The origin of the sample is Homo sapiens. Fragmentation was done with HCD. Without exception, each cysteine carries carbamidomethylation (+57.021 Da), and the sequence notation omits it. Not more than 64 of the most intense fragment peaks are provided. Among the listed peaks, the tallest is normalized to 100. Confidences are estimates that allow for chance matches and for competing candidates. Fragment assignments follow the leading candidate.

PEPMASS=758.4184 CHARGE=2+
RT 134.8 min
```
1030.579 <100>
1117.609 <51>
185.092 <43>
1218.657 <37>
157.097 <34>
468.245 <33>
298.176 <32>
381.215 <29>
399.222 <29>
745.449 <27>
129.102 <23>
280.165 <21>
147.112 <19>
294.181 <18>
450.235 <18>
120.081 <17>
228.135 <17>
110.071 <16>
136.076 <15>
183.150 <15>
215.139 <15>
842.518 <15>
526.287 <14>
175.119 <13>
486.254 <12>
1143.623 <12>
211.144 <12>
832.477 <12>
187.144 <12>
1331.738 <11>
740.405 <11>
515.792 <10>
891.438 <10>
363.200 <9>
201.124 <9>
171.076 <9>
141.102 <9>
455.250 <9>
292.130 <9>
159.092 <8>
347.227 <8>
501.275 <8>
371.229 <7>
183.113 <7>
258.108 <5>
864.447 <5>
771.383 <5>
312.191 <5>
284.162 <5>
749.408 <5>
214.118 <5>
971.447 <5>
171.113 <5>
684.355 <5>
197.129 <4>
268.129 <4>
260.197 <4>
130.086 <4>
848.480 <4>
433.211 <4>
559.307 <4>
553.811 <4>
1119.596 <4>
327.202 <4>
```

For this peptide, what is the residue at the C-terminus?
Lysine [K].

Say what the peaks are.
y1 at 147.112, y2 at 260.197, y3 at 347.227, y7 at 745.449, y8 at 832.477, y10 at 1030.579, y10^2 at 515.792, y11 at 1117.609, y11^2 at 559.307, y12 at 1218.657, y13 at 1331.738, b2 at 185.092, b3 at 298.176, b4 at 399.222, b5 at 486.254, b7 at 684.355, b8 at 771.383, y1-H2O at 129.102, y1-NH3 at 130.086, b3-H2O at 280.165, b4-H2O at 381.215, b5-H2O at 468.245, a2 at 157.097, a4 at 371.229, precursor-H2O^2 at 749.408, internal LS-H2O at 183.113, internal PL-CO at 183.150, internal LT-CO at 187.144, internal LT-H2O at 197.129, internal LS at 201.124, internal PL at 211.144, internal LT at 215.139, internal PLT-H2O at 294.181, internal PLT at 312.191

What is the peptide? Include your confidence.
{"SPLTSPTSPSTLSLK": "almost certain, 99%"}

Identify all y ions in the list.
y1, y2, y3, y7, y8, y10, y11, y12 and y13.

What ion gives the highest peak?
That peak, m/z 1030.579, is y10: the last 10 residues (PTSPSTLSLK), charge 1+.